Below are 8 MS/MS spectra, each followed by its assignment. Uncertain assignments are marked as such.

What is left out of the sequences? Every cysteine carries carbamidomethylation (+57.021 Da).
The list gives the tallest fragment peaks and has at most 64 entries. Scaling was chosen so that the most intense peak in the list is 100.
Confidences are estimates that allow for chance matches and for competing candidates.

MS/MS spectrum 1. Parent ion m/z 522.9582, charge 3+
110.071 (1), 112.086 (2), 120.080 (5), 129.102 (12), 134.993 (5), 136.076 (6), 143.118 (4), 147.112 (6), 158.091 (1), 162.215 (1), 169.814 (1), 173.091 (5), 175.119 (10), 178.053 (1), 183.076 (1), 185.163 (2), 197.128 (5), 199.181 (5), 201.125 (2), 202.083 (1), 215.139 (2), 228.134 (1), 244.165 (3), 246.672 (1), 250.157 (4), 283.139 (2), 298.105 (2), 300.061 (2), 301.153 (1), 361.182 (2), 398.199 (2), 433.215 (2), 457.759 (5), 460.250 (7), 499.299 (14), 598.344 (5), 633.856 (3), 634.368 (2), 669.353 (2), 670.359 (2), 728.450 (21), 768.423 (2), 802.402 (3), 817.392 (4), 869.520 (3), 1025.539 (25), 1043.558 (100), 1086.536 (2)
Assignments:
* 175.119 = y1
* 499.299 = y5
* 250.157 = y5^2+
* 869.520 = y9
* 633.856 = y13^2+
* 202.083 = b2
* 301.153 = b3
* 398.199 = b4
* 158.091 = y1-NH3
* 283.139 = b3-H2O
* 112.086 = Imm-R-NH3
Best hit: NSVPGDKSALVPGGIR
Confidence in the match: 0.90

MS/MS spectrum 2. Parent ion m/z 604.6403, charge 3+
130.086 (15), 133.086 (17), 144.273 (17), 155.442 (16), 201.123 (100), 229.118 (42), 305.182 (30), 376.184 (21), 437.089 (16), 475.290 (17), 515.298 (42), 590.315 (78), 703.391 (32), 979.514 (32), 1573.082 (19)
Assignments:
* 305.182 = y3
* 475.290 = y5
* 590.315 = y6
* 703.391 = y7
* 979.514 = y9
* 229.118 = b2
* 376.184 = b3
* 130.086 = y1-NH3
* 201.123 = a2
Best hit: DLFLNTEEFIDAVASK
Confidence in the match: 0.90

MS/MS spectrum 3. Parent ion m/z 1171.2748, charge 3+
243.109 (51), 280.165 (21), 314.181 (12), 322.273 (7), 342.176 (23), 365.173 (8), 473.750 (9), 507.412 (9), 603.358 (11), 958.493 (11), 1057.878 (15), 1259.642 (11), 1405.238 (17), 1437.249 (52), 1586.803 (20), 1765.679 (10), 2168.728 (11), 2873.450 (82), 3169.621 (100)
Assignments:
* 603.358 = y5
* 2873.450 = y27
* 1437.249 = y27^2+
* 243.109 = b3
* 342.176 = b4
* 1405.238 = y27-CH4SO^2+
* 314.181 = a4
Best hit: NAGVPTVPGSDGLLQSTEEAVRVANEIGFPVM(ox)IK
Confidence in the match: 0.60

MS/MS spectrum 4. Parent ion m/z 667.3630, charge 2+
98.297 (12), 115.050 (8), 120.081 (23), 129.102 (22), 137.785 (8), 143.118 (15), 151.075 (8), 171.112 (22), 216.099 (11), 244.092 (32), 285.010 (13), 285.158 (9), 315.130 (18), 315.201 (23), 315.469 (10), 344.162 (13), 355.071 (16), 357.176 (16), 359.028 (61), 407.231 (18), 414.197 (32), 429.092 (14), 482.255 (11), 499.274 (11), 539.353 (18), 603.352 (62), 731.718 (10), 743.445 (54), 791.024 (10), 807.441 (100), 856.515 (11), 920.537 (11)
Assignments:
* 407.231 = y3
* 603.352 = y5
* 807.441 = y7
* 171.112 = b2
* 285.158 = b3
* 414.197 = b4
* 129.102 = y1-H2O
* 539.353 = y5-CH4SO
* 743.445 = y7-CH4SO
* 143.118 = a2
* 216.099 = int(NE-CO)
* 244.092 = int(NE)
* 315.130 = int(ANE)
* 344.162 = int(PVM(ox))
* 357.176 = int(NEI)
* 120.081 = Imm-F
Best hit: VANEIGFPVM(ox)IK
Confidence in the match: 0.99

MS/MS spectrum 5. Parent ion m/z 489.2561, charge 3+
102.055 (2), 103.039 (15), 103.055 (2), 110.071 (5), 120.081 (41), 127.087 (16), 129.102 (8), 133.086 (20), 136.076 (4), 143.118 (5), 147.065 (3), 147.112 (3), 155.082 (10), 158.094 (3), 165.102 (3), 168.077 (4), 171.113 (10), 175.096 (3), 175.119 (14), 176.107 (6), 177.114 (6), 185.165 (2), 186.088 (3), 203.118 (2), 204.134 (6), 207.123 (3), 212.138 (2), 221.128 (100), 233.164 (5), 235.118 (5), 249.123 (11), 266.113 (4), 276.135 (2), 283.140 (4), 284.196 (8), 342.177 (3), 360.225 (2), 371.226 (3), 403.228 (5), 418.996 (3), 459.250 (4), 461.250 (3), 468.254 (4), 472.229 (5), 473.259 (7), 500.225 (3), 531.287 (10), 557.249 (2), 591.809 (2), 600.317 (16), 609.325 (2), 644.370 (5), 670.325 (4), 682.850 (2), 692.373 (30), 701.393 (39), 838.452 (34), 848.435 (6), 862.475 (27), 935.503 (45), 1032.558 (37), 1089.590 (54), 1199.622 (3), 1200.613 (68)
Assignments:
* 175.119 = y1
* 403.228 = y3
* 531.287 = y4
* 644.370 = y5
* 701.393 = y6
* 838.452 = y7
* 935.503 = y8
* 468.254 = y8^2+
* 1032.558 = y9
* 609.325 = y11^2+
* 682.850 = y12^2+
* 249.123 = b2
* 158.094 = y1-NH3
* 459.250 = y8-H2O^2+
* 1199.622 = y11-H2O
* 1200.613 = y11-NH3
* 600.317 = y11-H2O^2+
* 221.128 = a2
* 127.087 = int(GP-CO)
* 143.118 = int(GI-CO)
* 155.082 = int(GP)
* 171.113 = int(GI)
* 186.088 = int(QG)
* 207.123 = int(PH-CO)
* 235.118 = int(PH)
* 276.135 = int(FQ)
* 283.140 = int(QGP)
* 102.055 = Imm-E
* 110.071 = Imm-H
* 120.081 = Imm-F
Best hit: TFQGPPHGIQVER
Confidence in the match: 0.99

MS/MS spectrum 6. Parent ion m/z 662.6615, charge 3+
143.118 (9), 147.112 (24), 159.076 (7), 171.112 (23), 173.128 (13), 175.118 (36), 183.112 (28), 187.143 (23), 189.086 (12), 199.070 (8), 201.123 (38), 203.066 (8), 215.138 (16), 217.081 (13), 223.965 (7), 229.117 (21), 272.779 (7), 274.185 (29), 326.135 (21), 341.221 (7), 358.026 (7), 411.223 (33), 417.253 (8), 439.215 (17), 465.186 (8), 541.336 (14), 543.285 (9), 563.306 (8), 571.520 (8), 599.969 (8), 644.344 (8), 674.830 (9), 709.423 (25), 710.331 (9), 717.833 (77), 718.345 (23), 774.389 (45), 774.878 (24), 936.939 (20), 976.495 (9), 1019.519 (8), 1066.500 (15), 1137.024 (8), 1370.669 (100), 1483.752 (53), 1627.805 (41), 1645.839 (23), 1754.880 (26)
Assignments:
* 175.118 = y1
* 274.185 = y2
* 1019.519 = y8
* 717.833 = y12^2+
* 774.389 = y13^2+
* 326.135 = b3
* 439.215 = b4
* 1370.669 = y12-CH4SO
* 1483.752 = y13-CH4SO
* 183.112 = a2
* 411.223 = a4
Best hit: (pyro)-QVDLLSAEQM(ox)RQNAEVR
Confidence in the match: 0.90

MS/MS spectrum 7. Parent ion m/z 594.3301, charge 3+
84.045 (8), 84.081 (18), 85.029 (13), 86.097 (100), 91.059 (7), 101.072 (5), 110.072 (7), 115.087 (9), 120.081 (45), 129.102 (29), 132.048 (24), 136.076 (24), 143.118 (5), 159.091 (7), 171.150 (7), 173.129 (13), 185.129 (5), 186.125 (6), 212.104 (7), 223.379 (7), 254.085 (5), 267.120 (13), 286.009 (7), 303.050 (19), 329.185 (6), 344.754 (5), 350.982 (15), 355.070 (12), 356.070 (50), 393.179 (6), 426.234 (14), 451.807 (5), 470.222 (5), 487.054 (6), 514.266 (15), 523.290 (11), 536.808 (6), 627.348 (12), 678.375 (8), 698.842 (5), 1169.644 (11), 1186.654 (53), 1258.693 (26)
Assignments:
* 329.185 = y3
* 426.234 = y4
* 523.290 = y5
* 514.266 = b4
* 627.348 = b5
* 536.808 = b9^2+
* 1258.693 = b10
* 678.375 = b11^2+
* 84.045 = Imm-E-H2O
* 84.081 = Imm-K-NH3
* 86.097 = Imm-L/I
* 120.081 = Imm-F
* 159.091 = Imm-W
Best hit: RVEELFGKIWPPPNV
Confidence in the match: 0.90

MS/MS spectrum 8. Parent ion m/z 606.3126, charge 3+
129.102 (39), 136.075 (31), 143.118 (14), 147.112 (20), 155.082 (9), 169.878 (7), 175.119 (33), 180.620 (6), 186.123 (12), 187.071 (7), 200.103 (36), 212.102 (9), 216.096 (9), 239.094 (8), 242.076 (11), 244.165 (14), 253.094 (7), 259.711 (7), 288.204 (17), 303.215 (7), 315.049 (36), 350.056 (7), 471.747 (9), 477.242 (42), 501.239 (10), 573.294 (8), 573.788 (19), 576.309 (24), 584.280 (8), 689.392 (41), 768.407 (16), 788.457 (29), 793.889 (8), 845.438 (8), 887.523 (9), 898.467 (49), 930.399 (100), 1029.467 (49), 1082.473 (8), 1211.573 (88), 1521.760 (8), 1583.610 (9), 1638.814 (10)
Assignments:
* 175.119 = y1
* 477.242 = y5
* 576.309 = y6
* 689.392 = y7
* 788.457 = y8
* 887.523 = y9
* 930.399 = b8
* 1029.467 = b9
Best hit: M(ox)DKSTVHDVVLVGGSTR
Confidence in the match: 0.90

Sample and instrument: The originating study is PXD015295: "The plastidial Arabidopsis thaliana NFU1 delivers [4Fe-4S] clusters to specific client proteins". The sample under study is from Arabidopsis thaliana. Digestion: trypsin. Acquired on Q Exactive. Peaks come from MaxQuant's processed lists, in which most multiply charged fragments are given as 1+.